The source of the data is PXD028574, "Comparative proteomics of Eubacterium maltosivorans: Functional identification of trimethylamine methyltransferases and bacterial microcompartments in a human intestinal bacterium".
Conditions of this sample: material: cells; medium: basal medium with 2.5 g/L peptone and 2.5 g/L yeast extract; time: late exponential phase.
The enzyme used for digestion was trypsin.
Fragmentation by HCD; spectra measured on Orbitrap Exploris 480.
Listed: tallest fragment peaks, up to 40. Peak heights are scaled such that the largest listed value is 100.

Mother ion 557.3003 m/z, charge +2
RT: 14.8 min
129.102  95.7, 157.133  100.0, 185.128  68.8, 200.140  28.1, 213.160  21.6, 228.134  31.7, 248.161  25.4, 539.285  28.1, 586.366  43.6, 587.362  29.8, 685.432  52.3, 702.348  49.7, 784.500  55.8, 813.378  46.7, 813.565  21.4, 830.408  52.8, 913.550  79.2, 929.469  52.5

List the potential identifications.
{"AIVQYYQTK": "99%"}

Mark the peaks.
ion	m/z
a2+	157.133
y1-H2O+	129.102
b2+	185.128
y6+	830.408
y7+	929.469
y5+	702.348
y6-NH3+	813.378
int. VQ	228.134
int. VQ-CO	200.140
y4+	539.285
y2+	248.161
int. IV	213.160

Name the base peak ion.
The identity of the m/z 157.133 peak is a2+: the first 2 residues (AI), charge 1+, minus CO.

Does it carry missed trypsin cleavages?
Zero.